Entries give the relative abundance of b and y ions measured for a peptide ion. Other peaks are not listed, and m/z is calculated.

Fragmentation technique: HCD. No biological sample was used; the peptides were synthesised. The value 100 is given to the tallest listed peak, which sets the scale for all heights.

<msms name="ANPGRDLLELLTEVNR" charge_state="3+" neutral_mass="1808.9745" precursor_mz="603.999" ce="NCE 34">
<mz>175.1190 186.0873 289.1619 309.6639 362.6905 366.2060 388.2303 419.2325 483.7538 496.2627 517.2729 540.2958 611.2896 618.3206 647.3617 724.3737 731.4046 764.4281 812.9545 837.4577 844.4887 966.5003 973.5313 1079.5844 1086.6154 1192.6685</mz>
<I>9 18 5 3 2 2 22 3 9 2 28 5 4 100 2 8 44 4 83 11 17 45 9 20 2 2</I>
<assignment>"y1+" "b2+" "y2+" "y5++" "b7++" "y6++" "y3+" "b8++" "b9++" "b5+" "y4+" "b10++" "b6+" "y5+" "b12++" "b7+" "y6+" "y13++" "y14++" "b8+" "y7+" "b9+" "y8+" "b10+" "y9+" "b11+"</assignment>
</msms>

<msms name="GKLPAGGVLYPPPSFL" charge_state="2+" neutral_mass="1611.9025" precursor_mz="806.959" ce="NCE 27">
<mz>186.1237 279.1703 299.2078 463.2551 467.2976 524.3191 527.3082 560.3079 575.8346 581.3406 624.3610 657.3607 667.8770 680.4090 741.4112 793.4930 820.4240 956.5564 1053.6091 1150.6619 1314.7092 1334.7467</mz>
<I>5 12 5 11 4 1 4 31 5 1 3 100 3 5 5 7 5 57 8 4 1 4</I>
<assignment>"b2+" "y2+" "b3+" "y4+" "b5+" "b6+" "b11++" "y5+" "b12++" "b7+" "b13++" "y6+" "b14++" "b8+" "b15++" "b9+" "y7+" "b10+" "b11+" "b12+" "y13+" "b14+"</assignment>
</msms>

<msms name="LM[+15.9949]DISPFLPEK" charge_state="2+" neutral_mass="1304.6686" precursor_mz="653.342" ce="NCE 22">
<mz>261.1267 373.2082 376.1537 486.2922 489.2378 576.2698 596.7996 730.4134 817.4454 820.3909 930.5295 933.4750 1045.5564</mz>
<I>65 100 39 9 35 17 26 39 65 9 13 30 70</I>
<assignment>"b2+" "y3+" "b3+" "y4+" "b4+" "b5+" "y10++" "y6+" "y7+" "b7+" "y8+" "b8+" "y9+"</assignment>
</msms>

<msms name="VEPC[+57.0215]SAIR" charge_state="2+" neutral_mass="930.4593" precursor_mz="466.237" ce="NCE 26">
<mz>175.1190 229.1183 303.6550 352.1814 446.2722 606.3028 703.3556</mz>
<I>1 16 1 100 7 7 55</I>
<assignment>"y1+" "b2+" "y5++" "y6++" "y4+" "y5+" "y6+"</assignment>
</msms>

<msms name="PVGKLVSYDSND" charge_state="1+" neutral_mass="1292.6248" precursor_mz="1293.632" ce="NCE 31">
<mz>197.1284 254.1499 382.2449 495.3289 594.3973 681.4294 700.2421 844.4927 959.5197 1040.4895 1046.5516 1097.5110 1160.5946 1196.5793</mz>
<I>18 14 77 84 100 25 6 28 28 8 14 18 13 8</I>
<assignment>"b2+" "b3+" "b4+" "b5+" "b6+" "b7+" "y6+" "b8+" "b9+" "y9+" "b10+" "y10+" "b11+" "y11+"</assignment>
</msms>

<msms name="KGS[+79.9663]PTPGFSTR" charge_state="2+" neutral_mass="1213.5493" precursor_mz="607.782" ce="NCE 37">
<mz>175.1190 186.1237 276.1666 332.6743 353.1221 363.1987 383.1981 431.7245 510.2671 567.2885 664.3413 765.3890 862.4418</mz>
<I>27 33 3 12 4 6 3 3 4 14 84 12 100</I>
<assignment>"y1+" "b2+" "y2+" "y6++" "b3+" "y3+" "y7++" "y8++" "y4+" "y5+" "y6+" "y7+" "y8+"</assignment>
</msms>

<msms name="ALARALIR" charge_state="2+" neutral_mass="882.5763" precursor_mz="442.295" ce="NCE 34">
<mz>175.1190 185.1284 256.1656 288.2030 298.6976 314.7163 350.2348 401.2871 406.7769 412.2667 472.3242 483.3038 596.3879 709.4719</mz>
<I>100 39 4 8 4 3 11 11 7 11 38 11 60 50</I>
<assignment>"y1+" "b2+" "b3+" "y2+" "b6++" "y5++" "y6++" "y3+" "y7++" "b4+" "y4+" "b5+" "b6+" "b7+"</assignment>
</msms>

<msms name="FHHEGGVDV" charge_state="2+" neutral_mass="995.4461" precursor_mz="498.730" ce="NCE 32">
<mz>118.0863 233.1132 285.1346 304.6324 333.1432 382.6774 422.1935 440.1908 551.2361 608.2576 665.2791 712.3260 764.3475 849.3849 879.3744</mz>
<I>58 100 32 4 35 19 47 88 24 10 87 5 49 5 47</I>
<assignment>"y1+" "y2+" "b2+" "b5++" "b6++" "b7++" "b3+" "b8++" "b4+" "b5+" "b6+" "y7+" "b7+" "y8+" "b8+"</assignment>
</msms>

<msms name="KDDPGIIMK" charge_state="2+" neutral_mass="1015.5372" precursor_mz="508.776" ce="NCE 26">
<mz>147.1128 244.1292 278.1533 359.1561 391.2374 561.3429 626.3144 658.3956 739.3985 773.4226 870.4390 888.4495</mz>
<I>23 7 27 45 13 2 19 100 31 22 21 54</I>
<assignment>"y1+" "b2+" "y2+" "b3+" "y3+" "y5+" "b6+" "y6+" "b7+" "y7+" "b8+" "y8+"</assignment>
</msms>

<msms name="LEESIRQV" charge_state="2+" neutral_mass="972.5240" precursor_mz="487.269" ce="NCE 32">
<mz>118.0863 243.1339 402.2459 515.3300 602.3621 731.4046 860.4472</mz>
<I>5 27 12 7 34 100 41</I>
<assignment>"y1+" "b2+" "y3+" "y4+" "y5+" "y6+" "y7+"</assignment>
</msms>

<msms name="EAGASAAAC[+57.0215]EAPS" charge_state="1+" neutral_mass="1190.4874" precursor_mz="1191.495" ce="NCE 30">
<mz>203.1026 274.1397 329.1456 416.1776 487.2147 558.2518 629.2889 789.3196 918.3622 989.3993</mz>
<I>56 25 29 20 69 100 75 46 53 51</I>
<assignment>"y2+" "y3+" "b4+" "b5+" "b6+" "b7+" "b8+" "b9+" "b10+" "b11+"</assignment>
</msms>